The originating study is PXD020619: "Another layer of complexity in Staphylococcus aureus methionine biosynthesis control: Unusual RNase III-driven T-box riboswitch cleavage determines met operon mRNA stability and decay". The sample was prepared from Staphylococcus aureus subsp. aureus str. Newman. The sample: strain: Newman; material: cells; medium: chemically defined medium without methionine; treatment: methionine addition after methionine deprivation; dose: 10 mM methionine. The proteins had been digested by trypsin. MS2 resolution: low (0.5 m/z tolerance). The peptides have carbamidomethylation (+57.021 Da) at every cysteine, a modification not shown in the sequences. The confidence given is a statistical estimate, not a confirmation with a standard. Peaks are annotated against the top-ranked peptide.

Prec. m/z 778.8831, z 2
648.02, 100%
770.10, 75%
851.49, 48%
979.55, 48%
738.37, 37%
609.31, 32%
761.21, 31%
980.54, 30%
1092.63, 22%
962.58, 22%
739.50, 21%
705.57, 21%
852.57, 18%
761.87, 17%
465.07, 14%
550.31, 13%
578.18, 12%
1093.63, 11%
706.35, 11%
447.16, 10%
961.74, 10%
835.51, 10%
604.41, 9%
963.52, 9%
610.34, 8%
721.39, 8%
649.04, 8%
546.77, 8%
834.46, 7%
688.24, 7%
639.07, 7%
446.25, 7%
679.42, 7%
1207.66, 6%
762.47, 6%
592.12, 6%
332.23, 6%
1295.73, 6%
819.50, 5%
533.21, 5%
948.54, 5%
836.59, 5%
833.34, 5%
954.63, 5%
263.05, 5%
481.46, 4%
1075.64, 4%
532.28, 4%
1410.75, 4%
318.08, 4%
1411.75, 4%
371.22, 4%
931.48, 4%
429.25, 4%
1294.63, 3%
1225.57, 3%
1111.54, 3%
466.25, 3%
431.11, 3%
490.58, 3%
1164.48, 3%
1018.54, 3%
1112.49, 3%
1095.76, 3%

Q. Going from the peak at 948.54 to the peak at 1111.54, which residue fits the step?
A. The residue matching the gap of 163.00 is tyrosine (Y), residue mass 163.06.

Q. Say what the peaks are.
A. b_2 (263.05), y_4-17 (429.25), y_4 (446.25), b_4-18 (447.16), b_4 (465.07), b_4+i (466.25), y_9(2+) (546.77), a_5 (550.31), b_5 (578.18), y_10(2+) (604.41), y_5 (609.31), y_5+i (610.34), y_11(2+) (648.02), b_6-18 (688.24), y_12(2+) (705.57), y_6-17 (721.39), y_6 (738.37), y_6+i (739.50), precursor-18(2+) (770.10), b_7 (819.50), y_7-17 (834.46), y_7 (851.49), y_7+i (852.57), b_8-17 (931.48), b_8 (948.54), y_8-17 (962.58), y_8-17+i (963.52), y_8 (979.55), y_8+i (980.54), y_9-17 (1075.64), y_9 (1092.63), y_9+i (1093.63), b_9 (1111.54), b_9+i (1112.49), y_10 (1207.66), b_10 (1225.57), y_11 (1294.63), b_12 (1410.75), b_12+i (1411.75)

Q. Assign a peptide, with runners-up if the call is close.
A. FDSDIQLEYNGKK 0.99

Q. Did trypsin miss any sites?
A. Missed cleavages: 1; C-terminal to K12.